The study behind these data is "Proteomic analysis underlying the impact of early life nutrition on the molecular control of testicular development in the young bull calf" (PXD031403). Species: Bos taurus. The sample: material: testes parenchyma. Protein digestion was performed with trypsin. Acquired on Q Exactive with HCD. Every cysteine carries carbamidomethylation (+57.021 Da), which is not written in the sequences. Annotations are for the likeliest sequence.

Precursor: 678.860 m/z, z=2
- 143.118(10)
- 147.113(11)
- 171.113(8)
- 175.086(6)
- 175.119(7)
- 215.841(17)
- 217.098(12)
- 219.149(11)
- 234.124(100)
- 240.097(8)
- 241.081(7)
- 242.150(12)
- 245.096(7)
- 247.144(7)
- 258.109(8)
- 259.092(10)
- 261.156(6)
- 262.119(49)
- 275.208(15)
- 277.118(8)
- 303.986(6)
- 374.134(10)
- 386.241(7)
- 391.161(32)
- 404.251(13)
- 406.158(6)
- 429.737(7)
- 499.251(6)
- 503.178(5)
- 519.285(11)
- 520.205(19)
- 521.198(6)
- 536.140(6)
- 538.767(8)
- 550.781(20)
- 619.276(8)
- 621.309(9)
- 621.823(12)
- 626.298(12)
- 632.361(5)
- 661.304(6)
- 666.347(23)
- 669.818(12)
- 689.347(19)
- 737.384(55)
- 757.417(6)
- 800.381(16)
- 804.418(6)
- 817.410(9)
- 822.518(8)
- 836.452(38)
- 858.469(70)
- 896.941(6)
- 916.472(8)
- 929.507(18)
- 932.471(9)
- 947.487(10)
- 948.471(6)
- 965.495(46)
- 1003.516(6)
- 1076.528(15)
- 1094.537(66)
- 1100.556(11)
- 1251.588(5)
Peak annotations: 175.119 [y1], 858.469 [y8], 429.737 [y8(2+)], 929.507 [y9], 171.113 [b2], 499.251 [b5], 143.118 [a2]
Ranked matches:
* GLEQAPEGTISVR | very likely
Mods: none
Molecular formula: C57H97N17O21
Theoretical neutral mass: 1355.7045 Da
Intensity explained: 13%
Backbone bonds with an ion: 4 of 12
From protein: Biorientation of chromosomes in cell division 1 like 1 (BOD1L1, A0AAA9T5M5)
Position in protein: 2463-2475
Taxon: Bos taurus
Observed mass: 1355.705 Da
Order not shown by the fragments: G1-L2, E3-Q4, P6-V12
Another precursor seems to contribute: NFEEVAFDEKK, charge 2, m/z 678.33; its peaks: 147.113 [y1], 262.119 [b2], 275.208 [y2], 391.161 [b3], 404.251 [y3], 520.205 [b4], 619.276 [b5], 666.347 [y5], 737.384 [y6], 836.452 [y7], 965.495 [y8], 1094.537 [y9]